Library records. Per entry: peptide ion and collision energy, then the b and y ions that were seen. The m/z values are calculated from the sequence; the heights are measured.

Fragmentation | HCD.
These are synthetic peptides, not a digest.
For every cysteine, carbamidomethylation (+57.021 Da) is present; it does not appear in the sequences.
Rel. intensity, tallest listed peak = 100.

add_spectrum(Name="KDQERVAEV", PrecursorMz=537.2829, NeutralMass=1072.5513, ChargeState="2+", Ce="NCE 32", mass=np.array([118.086,244.129,247.129,329.169,378.704,414.222,478.743,573.336,657.331,702.378,756.400,827.437,830.437,945.464,956.480]), abundance=np.array([8,8,2,4,4,12,33,10,4,12,4,10,41,100,10]), annotation=["y1","b2","y2","b5^2","b6^2","b7^2","b8^2","y5","b5","y6","b6","b7","y7","y8","b8"])

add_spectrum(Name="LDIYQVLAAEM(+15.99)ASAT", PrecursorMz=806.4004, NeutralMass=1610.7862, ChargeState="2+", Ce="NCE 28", mass=np.array([120.066,191.103,229.118,278.135,342.202,349.172,496.207,505.266,625.250,633.324,696.287,732.393,767.324,845.477,880.408,916.514,979.477,987.551,1107.535,1116.594,1263.629,1334.666,1421.698]), abundance=np.array([15,23,20,6,54,4,18,21,18,47,23,100,28,42,25,39,4,19,4,15,5,3,2]), annotation=["y1","y2","b2","y3","b3","y4","y5","b4","y6","b5","y7","b6","y8","b7","y9","b8","y10","b9","y11","b10","b11","b12","b13"])

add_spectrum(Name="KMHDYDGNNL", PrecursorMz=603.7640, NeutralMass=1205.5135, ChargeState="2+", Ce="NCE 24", mass=np.array([132.102,246.145,397.202,481.195,512.229,538.217,675.292,695.299,790.319,847.340,947.385,961.383,1075.426]), abundance=np.array([4,13,13,9,12,100,12,12,16,9,10,39,13]), annotation=["y1","y2","b3","b8^2","b4","b9^2","b5","y6","b6","b7","y8","b8","b9"])